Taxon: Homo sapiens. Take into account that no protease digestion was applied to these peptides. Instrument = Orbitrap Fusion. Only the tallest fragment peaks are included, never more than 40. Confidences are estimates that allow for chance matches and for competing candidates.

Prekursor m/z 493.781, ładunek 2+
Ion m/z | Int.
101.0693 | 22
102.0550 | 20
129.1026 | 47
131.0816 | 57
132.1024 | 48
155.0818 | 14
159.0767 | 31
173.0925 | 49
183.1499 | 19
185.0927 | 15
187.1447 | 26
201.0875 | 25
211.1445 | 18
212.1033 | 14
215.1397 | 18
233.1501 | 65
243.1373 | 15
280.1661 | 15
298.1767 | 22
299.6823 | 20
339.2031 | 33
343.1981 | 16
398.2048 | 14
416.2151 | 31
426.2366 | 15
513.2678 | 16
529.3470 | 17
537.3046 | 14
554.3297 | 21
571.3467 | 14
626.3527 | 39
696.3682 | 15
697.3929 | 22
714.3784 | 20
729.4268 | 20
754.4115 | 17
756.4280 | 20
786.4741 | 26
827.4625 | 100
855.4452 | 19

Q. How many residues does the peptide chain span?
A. 9 residues.

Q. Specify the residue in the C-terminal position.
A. Leucine or isoleucine, symbol L/I.

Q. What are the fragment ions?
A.
132.1024 y1+
233.1501 y2+
571.3467 y5+
786.4741 y7+
201.0875 b2+
416.2151 b4+
513.2678 b5+
626.3527 b6+
754.4115 b7+
215.1397 y2-H2O+
343.1981 y3-H2O+
398.2048 b4-H2O+
173.0925 a2+
280.1661 internal SPL-H2O
298.1767 internal SPL
339.2031 internal PLQ
426.2366 internal SPLQ
102.0550 imm. E

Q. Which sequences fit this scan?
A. AEKSPLQTI 0.99

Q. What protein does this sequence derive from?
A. WD repeat-containing protein 41 (WDR41, Q9HAD4), residues 16 to 24.

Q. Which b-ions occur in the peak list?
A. b2, b4, b5, b6 and b7.

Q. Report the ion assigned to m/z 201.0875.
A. The identity of the m/z 201.0875 peak is b2+: the first 2 residues (AE), charge 1+.

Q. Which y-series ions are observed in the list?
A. y1, y2, y5 and y7.